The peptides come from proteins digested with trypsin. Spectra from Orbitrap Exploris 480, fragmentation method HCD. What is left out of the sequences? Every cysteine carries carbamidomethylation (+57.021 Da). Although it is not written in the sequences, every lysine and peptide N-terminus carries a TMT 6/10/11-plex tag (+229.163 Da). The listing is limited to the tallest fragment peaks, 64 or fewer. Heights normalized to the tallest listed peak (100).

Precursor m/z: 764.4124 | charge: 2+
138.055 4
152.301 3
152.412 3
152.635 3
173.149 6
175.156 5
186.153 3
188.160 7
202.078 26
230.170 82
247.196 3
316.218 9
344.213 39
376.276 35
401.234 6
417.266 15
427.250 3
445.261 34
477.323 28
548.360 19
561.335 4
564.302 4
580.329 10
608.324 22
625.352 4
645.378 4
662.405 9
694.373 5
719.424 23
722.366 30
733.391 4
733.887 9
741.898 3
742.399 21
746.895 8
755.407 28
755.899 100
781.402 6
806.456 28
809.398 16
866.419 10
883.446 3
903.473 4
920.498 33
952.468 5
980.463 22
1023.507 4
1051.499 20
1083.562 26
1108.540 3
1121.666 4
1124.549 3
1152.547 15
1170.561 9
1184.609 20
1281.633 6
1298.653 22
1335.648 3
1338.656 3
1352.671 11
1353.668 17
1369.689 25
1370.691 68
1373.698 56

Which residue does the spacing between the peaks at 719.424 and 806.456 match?
They sit 87.032 apart, and that matches serine (S) (residue mass 87.032).

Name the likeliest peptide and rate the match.
NTYNSGNATK [0.99]

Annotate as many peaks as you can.
376.276 y1; 477.323 y2; 548.360 y3; 662.405 y4; 719.424 y5; 806.456 y6; 920.498 y7; 1083.562 y8; 1184.609 y9; 344.213 b1; 445.261 b2; 608.324 b3; 722.366 b4; 809.398 b5; 866.419 b6; 980.463 b7; 1051.499 b8; 1152.547 b9; 645.378 y4-NH3; 903.473 y7-NH3; 427.250 b2-H2O; 316.218 a1; 417.266 a2; 580.329 a3; 694.373 a4; 781.402 a5; 952.468 a7; 1023.507 a8; 1124.549 a9; 755.407 p-H2O++; 755.899 p-NH3++; 230.170 cleaved tag

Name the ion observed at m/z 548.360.
m/z 548.360 is labelled y3, which refers to the last 3 residues (ATK), charge 1+.

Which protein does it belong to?
Metallophosphoesterase (EU348_14125, A0A411DPF9, Chryseobacterium indologenes), residues 864 to 873.

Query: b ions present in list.
b1, b2, b3, b4, b5, b6, b7, b8 and b9.

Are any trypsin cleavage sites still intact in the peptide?
The peptide contains none.